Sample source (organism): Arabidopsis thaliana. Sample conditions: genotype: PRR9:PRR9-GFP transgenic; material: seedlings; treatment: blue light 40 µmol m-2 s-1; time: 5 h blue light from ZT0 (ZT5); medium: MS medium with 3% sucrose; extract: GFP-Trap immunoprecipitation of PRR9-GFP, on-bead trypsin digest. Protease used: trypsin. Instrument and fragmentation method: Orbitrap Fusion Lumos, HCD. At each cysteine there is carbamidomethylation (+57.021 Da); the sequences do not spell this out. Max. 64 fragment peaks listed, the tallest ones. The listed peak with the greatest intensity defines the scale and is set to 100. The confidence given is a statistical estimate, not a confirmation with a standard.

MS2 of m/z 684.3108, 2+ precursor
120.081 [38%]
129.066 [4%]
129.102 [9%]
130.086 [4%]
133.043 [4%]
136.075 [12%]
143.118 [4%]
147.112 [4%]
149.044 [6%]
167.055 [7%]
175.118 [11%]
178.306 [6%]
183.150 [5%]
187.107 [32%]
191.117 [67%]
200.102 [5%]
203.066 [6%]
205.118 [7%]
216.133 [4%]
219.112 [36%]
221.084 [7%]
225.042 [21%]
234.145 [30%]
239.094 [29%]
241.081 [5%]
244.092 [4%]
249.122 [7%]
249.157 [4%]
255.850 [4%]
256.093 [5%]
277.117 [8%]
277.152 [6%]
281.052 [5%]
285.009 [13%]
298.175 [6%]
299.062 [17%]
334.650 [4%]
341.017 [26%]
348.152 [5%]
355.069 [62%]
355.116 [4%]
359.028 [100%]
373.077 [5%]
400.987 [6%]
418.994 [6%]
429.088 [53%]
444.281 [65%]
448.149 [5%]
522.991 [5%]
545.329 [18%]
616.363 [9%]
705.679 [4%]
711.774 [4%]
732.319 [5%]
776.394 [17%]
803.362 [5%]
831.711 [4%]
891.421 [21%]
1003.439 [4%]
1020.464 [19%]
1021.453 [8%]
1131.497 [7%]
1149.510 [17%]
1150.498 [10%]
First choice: AFEEDCATPISK - near certain, 99%
Modifications: only the fixed ones
Calculated mass: 1366.6075 Da
Precursor error: -0.3 ppm
From protein: Hexokinase-1 (HXK1, Q42525)
Species: Arabidopsis thaliana
Residues whose order the peaks leave open: A1-F2, P9-I10
Identified fragments:
Imm-F	120.081
y1-H2O+	129.102
y1-NH3+	130.086
Imm-C(cam)	133.043
y1+	147.112
a2+	191.117
y2-H2O+	216.133
b2+	219.112
y2+	234.145
int. PIS	298.175
b3+	348.152
y4+	444.281
int. DCAT	448.149
y5+	545.329
y6+	616.363
y7+	776.394
y8+	891.421
y9-NH3+	1003.439
y9+	1020.464
y10-H2O+	1131.497
y10+	1149.510